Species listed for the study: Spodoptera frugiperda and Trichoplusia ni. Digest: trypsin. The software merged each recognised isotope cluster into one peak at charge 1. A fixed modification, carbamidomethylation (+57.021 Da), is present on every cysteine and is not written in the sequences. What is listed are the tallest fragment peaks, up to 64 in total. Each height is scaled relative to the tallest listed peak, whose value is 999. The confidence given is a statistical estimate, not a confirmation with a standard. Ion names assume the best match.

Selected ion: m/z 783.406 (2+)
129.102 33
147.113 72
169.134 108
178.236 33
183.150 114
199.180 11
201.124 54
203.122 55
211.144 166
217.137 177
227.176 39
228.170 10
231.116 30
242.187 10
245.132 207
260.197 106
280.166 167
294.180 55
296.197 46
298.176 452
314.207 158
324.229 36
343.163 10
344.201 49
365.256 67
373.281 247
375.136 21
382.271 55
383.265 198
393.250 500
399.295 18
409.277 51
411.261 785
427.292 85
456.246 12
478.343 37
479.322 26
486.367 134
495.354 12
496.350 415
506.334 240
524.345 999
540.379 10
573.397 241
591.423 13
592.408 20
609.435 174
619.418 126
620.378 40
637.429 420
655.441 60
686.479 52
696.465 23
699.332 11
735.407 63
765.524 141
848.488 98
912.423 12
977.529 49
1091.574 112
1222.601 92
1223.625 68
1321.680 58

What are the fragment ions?
147.113  y1 +K
294.180  y2 +F
393.250  y3 +V
506.334  y4 +L
620.378  y5 +N
735.407  y6 +D
848.488  y7 +I
977.529  y8 +E
1091.574  y9 +N
1321.680  y11 +VM
245.132  b2 +LM
344.201  b3 +V
129.102  y1-H2O
217.137  a2
343.163  int(IDN)
375.136  int(MNE)
456.246  int(IDNL)

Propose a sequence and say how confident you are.
LMVMNEIDNLVFK
Estimated confidence: 0.99

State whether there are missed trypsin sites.
None present.

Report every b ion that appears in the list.
b2 and b3.

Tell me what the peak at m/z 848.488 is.
The ion y7 gives the peak at m/z 848.488; it corresponds to the last 7 residues (IDNLVFK), charge 1+.